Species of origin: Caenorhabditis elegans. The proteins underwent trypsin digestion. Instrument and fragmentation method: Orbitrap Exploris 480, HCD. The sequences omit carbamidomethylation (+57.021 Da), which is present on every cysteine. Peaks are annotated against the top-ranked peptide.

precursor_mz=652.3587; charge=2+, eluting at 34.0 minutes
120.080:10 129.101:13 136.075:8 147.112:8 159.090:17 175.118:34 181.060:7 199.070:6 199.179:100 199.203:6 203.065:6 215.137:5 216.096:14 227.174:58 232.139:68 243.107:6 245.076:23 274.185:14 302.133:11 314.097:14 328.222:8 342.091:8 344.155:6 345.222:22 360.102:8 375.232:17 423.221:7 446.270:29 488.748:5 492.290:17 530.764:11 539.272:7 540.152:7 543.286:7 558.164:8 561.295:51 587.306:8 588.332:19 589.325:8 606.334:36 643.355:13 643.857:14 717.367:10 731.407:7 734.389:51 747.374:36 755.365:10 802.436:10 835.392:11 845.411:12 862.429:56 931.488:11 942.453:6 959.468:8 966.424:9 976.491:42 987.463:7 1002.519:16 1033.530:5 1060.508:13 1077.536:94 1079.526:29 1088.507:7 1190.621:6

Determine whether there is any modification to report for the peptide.
No, nothing to report.

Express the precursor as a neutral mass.
Result 1302.703 Da; calc: (m/z − 1.00728) × 2.

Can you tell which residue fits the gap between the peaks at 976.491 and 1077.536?
It works out to 101.045, which fits threonine (T) (residue mass 101.048).

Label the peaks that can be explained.
120.080: Imm-F, 175.118: y1, 199.179: a2, 215.137: int LT, 216.096: int TN, 227.174: b2, 232.139: y2, 243.107: int NQ, 328.222: b3, 344.155: int TNQ, 345.222: y3, 488.748: y8(2+), 492.290: y4, 530.764: y9-NH3(2+), 539.272: y9(2+), 587.306: y10-NH3(2+), 606.334: y5, 643.355: p-H2O(2+), 643.857: p-H2O(2+)+i, 717.367: y6-NH3, 734.389: y6, 959.468: y8-NH3, 976.491: y8, 1060.508: y9-NH3, 1077.536: y9, 1190.621: y10

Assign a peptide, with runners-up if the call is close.
  LLTNQQNFIGR, probability 99%

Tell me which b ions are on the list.
b2 and b3.

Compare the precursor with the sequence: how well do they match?
From the calculated m/z, 652.3595, an error of -1.2 ppm follows.

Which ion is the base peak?
The ion a2 accounts for m/z 199.179: the first 2 residues (LL), charge 1+, minus CO.